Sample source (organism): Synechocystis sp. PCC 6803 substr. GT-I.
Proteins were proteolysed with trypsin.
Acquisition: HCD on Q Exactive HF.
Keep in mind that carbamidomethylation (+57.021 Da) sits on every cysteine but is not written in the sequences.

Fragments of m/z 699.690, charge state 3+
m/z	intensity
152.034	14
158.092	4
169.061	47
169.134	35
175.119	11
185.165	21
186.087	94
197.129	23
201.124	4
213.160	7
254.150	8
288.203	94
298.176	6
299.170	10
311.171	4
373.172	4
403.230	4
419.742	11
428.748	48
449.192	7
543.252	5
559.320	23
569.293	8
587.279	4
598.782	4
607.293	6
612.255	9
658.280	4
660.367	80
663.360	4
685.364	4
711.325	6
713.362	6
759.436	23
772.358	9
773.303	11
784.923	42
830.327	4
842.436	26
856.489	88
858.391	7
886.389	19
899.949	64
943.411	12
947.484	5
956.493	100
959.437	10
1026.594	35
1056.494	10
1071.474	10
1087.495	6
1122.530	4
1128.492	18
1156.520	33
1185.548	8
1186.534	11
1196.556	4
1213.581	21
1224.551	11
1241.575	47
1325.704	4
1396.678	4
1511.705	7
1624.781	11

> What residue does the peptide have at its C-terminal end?
That is arginine (R).

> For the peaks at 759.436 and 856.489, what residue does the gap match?
Difference 97.053, in line with proline (P) (residue mass 97.053).

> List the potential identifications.
1) GQLDDSRPSN[Deamidated]GLPVTGVDLR | good

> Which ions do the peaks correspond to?
ion	m/z
a2	158.09
b2-NH3	169.06
int PV-CO	169.13
y1	175.12
b2	186.09
int PV	197.13
int VT	201.12
y2	288.20
int PVT	298.18
b3	299.17
int SN[Deamidated]GL	373.17
y3	403.23
y8-H2O²⁺	419.74
y8²⁺	428.75
y5	559.32
int PVTGVD	569.29
y6	660.37
y13²⁺	663.36
y7	759.44
b7	772.36
y15²⁺	784.92
y16²⁺	842.44
y8	856.49
y17²⁺	899.95
y18-H2O²⁺	947.48
y18²⁺	956.49
y10	1026.59
b10	1071.47
b11	1128.49
a12	1213.58
b12-NH3	1224.55
b12	1241.58
y13	1325.70